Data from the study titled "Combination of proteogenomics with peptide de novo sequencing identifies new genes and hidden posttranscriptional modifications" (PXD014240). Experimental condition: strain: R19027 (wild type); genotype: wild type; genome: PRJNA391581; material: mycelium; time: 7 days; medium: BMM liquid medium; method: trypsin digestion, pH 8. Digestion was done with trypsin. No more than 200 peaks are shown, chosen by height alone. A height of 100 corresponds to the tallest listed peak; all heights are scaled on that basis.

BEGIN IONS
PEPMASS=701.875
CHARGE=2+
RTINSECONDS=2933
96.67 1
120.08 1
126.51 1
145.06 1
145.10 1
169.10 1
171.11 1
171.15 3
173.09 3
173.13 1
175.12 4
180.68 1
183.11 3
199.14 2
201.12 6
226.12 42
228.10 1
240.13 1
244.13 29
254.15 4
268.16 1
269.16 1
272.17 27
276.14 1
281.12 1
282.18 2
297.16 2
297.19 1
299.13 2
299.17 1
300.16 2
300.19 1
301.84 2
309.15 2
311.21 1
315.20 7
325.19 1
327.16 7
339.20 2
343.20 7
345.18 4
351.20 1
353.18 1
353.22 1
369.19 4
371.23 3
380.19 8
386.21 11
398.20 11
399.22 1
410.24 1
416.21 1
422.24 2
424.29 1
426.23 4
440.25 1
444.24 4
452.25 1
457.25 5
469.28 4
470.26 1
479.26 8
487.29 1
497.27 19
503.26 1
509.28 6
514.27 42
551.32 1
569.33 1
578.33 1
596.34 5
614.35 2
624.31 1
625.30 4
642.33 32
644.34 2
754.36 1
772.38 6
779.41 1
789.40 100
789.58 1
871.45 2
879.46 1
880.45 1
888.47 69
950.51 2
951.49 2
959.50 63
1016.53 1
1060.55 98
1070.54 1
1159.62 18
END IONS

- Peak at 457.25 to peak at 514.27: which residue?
  The gap equals 57.02 and corresponds to glycine (G), which has a residue mass of 57.02.

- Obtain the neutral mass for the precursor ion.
  First m/z − 1.00728, then × 2: 1401.735 Da.

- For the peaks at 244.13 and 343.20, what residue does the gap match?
  The separation is 99.07, consistent with valine (V) at residue mass 99.07.

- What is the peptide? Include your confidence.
  GSVVTAVFQGANPR 0.99

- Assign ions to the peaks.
  120.08 (immonium F) | 145.06 (b2) | 145.10 (internal-TA-CO) | 171.11 (internal-AV) | 171.15 (internal-VV-CO) | 173.09 (internal-TA) | 173.13 (internal-VT-CO) | 175.12 (y1) | 183.11 (internal-VT-H2O) | 199.14 (internal-VV) | 201.12 (internal-VT) | 226.12 (b3-H2O) | 244.13 (b3) | 272.17 (y2) | 276.14 (internal-FQ) | 282.18 (internal-VVT-H2O) | 300.19 (internal-VVT) | 315.20 (a4) | 325.19 (b4-H2O) | 343.20 (b4) | 369.19 (y3-NH3) | 371.23 (internal-VVTA) | 386.21 (y3) | 426.23 (b5-H2O) | 444.24 (b5) | 457.25 (y4) | 497.27 (b6-H2O) | 514.27 (y5) | 596.34 (b7-H2O) | 614.35 (b7) | 625.30 (y6-NH3) | 642.33 (y6) | 772.38 (y7-NH3) | 789.40 (y7) | 871.45 (y8-NH3) | 888.47 (y8) | 959.50 (y9) | 1060.55 (y10) | 1159.62 (y11)

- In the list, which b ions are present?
  b2, b3, b4, b5 and b7.

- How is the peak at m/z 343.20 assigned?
  At m/z 343.20 the ion is b4, which denotes the first 4 residues (GSVV), charge 1+.

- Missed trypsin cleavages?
  No site was missed.

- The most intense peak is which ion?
  Ion: y7. m/z: 789.40. Corresponds to the last 7 residues (FQGANPR), charge 1+.